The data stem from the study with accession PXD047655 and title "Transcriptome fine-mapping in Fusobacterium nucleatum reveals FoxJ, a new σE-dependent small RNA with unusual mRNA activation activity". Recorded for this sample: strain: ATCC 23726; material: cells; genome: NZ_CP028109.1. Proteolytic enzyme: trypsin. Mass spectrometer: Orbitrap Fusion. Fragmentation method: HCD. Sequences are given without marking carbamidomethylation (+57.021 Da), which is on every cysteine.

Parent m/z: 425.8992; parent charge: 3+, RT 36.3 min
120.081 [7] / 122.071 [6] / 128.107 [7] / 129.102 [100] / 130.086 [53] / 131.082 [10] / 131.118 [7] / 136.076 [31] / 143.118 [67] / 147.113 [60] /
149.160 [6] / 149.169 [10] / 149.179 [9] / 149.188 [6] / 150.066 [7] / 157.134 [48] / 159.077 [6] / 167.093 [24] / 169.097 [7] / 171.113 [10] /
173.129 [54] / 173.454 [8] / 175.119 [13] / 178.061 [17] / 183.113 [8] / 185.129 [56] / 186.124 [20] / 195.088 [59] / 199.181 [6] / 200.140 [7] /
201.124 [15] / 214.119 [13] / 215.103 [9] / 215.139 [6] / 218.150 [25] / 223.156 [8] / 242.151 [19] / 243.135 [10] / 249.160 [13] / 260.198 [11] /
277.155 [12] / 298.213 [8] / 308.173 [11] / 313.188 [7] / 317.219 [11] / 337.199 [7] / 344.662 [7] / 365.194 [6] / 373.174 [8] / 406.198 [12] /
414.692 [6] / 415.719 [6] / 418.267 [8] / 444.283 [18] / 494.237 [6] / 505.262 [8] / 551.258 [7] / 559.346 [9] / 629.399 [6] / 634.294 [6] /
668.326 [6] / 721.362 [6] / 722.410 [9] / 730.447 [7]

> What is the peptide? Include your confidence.
  GLGHIENHGTIK [98%]

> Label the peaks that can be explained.
y1 at 147.113, y2 at 260.198, y4 at 418.267, b2 at 171.113, b4 at 365.194, b7 at 721.362, y1-18 at 129.102, y1-17 at 130.086, y4-17^2 at 201.124, a2 at 143.118, a3 at 200.140, a4 at 337.199, LGH internal at 308.173, HIEN internal at 494.237

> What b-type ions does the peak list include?
b2, b4 and b7.